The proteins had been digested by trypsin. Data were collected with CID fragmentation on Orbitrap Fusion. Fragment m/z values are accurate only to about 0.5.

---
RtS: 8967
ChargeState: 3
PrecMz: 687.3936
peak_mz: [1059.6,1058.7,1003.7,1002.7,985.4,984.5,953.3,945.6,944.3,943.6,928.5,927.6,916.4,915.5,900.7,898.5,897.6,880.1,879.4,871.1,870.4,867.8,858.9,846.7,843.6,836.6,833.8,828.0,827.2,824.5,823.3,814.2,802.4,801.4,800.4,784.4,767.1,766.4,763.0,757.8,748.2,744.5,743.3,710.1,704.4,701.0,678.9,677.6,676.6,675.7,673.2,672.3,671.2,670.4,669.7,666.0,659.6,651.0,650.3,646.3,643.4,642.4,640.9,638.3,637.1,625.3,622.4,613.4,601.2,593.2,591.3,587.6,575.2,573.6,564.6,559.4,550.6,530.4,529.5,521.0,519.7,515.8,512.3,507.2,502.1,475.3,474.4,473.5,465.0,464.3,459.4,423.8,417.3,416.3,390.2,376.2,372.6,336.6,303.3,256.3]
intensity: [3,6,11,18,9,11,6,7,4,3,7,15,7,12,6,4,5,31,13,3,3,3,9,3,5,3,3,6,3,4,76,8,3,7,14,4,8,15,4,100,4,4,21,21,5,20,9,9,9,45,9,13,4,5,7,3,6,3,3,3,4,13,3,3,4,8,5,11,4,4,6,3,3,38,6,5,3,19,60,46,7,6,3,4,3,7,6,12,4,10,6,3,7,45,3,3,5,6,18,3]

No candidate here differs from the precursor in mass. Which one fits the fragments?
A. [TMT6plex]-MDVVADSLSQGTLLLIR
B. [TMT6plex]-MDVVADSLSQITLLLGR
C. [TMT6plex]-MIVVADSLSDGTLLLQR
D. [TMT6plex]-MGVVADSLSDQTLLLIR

C, i.e. [TMT6plex]-MIVVADSLSDGTLLLQR.

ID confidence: 0.99
Assignments: b13-H2O 2+ (757.8), b14 2+ (823.3), y4 (529.5), b8-H2O 2+ (521.0), y3 (416.3), b9 2+ (573.6), y6 or b5 (743.3), b12 2+ (710.1), b12-H2O 2+ (701.0), y4 isotope (530.4), y9 (1002.7), y2 (303.3), b7-H2O (927.6), b13 2+ (766.4), y7 (800.4), b15 2+ (879.4), b4 (672.3), y5 (642.4), b7 2+ (473.5), y8 (915.5), y9 isotope (1003.7), b14-H2O 2+ (814.2), y3 isotope (417.3), b7 (945.6), b7-H2O isotope (928.5), y7 isotope (801.4), y8 isotope (916.4), b8 (1058.7), y5 isotope (643.4), b8 isotope (1059.6)